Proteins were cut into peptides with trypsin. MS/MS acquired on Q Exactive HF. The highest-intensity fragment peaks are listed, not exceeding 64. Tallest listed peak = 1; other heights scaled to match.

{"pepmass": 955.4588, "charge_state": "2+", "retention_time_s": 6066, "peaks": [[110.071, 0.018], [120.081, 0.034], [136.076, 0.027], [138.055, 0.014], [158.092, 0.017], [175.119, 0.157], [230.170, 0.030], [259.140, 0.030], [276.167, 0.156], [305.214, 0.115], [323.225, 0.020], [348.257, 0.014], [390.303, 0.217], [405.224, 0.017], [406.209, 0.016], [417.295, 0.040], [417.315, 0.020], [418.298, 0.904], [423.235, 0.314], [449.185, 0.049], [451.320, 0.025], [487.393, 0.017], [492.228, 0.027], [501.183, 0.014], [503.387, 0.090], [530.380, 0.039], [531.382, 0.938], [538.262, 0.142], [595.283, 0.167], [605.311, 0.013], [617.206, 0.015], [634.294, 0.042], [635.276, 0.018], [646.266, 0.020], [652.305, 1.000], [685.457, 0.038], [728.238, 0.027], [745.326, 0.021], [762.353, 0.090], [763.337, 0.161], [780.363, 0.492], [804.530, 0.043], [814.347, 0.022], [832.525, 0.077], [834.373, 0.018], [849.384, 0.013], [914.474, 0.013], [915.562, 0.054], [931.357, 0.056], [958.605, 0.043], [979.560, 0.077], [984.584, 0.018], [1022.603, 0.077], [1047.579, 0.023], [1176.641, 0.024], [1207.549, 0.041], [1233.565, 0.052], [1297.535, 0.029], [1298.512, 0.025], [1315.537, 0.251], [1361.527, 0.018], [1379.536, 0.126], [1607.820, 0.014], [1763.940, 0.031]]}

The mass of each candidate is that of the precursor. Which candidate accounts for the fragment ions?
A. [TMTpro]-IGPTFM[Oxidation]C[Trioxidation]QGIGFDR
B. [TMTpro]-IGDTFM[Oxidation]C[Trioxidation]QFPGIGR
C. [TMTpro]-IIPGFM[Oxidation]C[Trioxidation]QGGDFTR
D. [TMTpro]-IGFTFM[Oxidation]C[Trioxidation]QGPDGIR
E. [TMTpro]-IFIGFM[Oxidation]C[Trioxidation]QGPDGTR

Answer: C

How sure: 90%
Ion assignments: 120.081: F immonium | 158.092: y1-NH3 | 175.119: y1 | 259.140: y2-NH3 | 276.167: y2 | 305.214: cleaved tag | 390.303: a1 | 405.224: y3-H2O | 406.209: y3-NH3 | 418.298: b1 | 423.235: y3 | 449.185: internal PGFM[Oxidation] | 503.387: a2 | 531.382: b2 | 538.262: y4 | 595.283: y5 | 634.294: y6-H2O | 635.276: y6-NH3 | 652.305: y6 | 685.457: b4 | 728.238: internal PGFM[Oxidation]C[Trioxidation]Q | 762.353: y7-H2O | 763.337: y7-NH3 | 780.363: y7 | 804.530: a5 | 832.525: b5 | 915.562: b6-CH4SO | 931.357: y8 | 979.560: b6 | 1315.537: y12-CH4SO | 1361.527: y12-H2O | 1379.536: y12